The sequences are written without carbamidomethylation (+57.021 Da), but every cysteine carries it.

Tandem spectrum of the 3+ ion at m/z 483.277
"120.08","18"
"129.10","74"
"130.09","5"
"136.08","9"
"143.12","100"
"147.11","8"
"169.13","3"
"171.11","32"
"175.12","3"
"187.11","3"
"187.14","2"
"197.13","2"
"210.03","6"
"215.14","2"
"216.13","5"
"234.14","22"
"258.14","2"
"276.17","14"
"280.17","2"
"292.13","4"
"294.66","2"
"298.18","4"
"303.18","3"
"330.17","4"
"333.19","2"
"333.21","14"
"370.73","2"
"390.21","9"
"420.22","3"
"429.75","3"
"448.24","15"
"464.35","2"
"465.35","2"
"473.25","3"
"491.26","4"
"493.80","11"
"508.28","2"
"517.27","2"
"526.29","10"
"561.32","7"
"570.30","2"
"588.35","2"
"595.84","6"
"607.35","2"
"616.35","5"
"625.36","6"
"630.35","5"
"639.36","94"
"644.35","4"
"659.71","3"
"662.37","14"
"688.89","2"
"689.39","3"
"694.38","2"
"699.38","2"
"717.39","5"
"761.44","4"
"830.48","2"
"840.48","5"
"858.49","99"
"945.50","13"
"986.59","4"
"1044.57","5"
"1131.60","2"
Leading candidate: AVSGFKPVTIDVSK
Posterior probability: 99%
Elemental formula: C66H110N16O20; Calculated monoisotopic mass: 1446.8082 Da; Matched intensity: 87%; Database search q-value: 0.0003; Precursor neutral mass: 1446.809 Da; Order taken from the database: G4-F5
Peak annotations: imm(F) = 120.08, y1-H2O = 129.10, y1-NH3 = 130.09, a2 = 143.12, y1 = 147.11, internal PV-CO = 169.13, b2 = 171.11, internal VS = 187.11, internal TI-CO = 187.14, internal PV = 197.13, internal TI = 215.14, y2-H2O = 216.13, y2 = 234.14, b3 = 258.14, internal FK = 276.17, internal PVT-H2O = 280.17, internal SGF = 292.13, internal PVT = 298.18, internal TID = 330.17, internal GFK = 333.19, y3 = 333.21, internal SGFK = 420.22, y8++ = 429.75, y4 = 448.24, y9++ = 493.80, internal PVTID = 526.29, y5 = 561.32, y11++ = 595.84, internal PVTIDV = 625.36, y12-H2O++ = 630.35, y12++ = 639.36, y6 = 662.37, y13++ = 688.89, y13++ isotope = 689.39, y7 = 761.44, y8-H2O = 840.48, y8 = 858.49, y9 = 986.59

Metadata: The sample comes from Candida albicans. Recorded for this sample: strain: SC5314; material: biofilm-derived extracellular vesicles; medium: RPMI 1640 with HEPES; time: 48 h biofilm growth. Protease: trypsin. MS/MS acquired on Q Exactive HF.